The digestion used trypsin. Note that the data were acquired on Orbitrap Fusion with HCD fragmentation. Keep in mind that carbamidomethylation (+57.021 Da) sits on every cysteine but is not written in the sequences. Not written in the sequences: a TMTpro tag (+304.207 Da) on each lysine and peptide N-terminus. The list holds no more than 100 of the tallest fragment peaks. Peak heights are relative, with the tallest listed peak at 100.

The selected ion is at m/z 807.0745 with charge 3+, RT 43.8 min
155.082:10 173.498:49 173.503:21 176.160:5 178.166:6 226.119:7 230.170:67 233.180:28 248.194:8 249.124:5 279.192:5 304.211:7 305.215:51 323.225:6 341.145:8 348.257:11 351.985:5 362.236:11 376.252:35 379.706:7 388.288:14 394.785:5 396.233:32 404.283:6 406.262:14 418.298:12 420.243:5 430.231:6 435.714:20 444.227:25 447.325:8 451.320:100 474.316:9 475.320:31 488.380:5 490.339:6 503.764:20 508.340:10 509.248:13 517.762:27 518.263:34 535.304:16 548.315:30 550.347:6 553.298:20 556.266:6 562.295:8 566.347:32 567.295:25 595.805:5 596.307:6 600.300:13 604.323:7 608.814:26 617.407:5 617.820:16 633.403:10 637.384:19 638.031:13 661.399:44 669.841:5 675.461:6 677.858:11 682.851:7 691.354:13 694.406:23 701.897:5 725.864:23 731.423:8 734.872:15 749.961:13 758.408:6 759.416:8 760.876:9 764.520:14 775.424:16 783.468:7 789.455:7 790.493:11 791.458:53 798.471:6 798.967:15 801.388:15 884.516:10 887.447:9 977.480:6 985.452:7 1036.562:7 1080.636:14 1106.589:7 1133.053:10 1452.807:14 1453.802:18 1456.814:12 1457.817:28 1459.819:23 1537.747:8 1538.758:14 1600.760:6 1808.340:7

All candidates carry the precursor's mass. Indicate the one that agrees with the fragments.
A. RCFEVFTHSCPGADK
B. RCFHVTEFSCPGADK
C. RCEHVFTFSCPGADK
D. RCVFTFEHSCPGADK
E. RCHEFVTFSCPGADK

E
The b and y ions that match come to 8 for A, 10 for B, 12 for C, 8 for D and 15 for E.

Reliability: 99%
Fragment ions:
| m/z | ion |
|---|---|
| 451.320 | y(1) |
| 566.347 | y(2) |
| 637.384 | y(3) |
| 694.406 | y(4) |
| 791.458 | y(5) |
| 396.233 | y(5)^2 |
| 600.300 | y(13)^3 |
| 758.408 | b(3) |
| 379.706 | b(3)^2 |
| 887.447 | b(4) |
| 444.227 | b(4)^2 |
| 517.762 | b(5)^2 |
| 567.295 | b(6)^2 |
| 617.820 | b(7)^2 |
| 691.354 | b(8)^2 |
| 734.872 | b(9)^2 |
| 604.323 | b(2)-NH3 |
| 435.714 | b(4)-NH3^2 |
| 509.248 | b(5)-NH3^2 |
| 608.814 | b(7)-H2O^2 |
| 725.864 | b(9)-H2O^2 |
| 226.119 | int. PGA |
| 341.145 | int. PGAD |
| 305.215 | whole tag |
| 518.263 | b(5)^2 iso1 |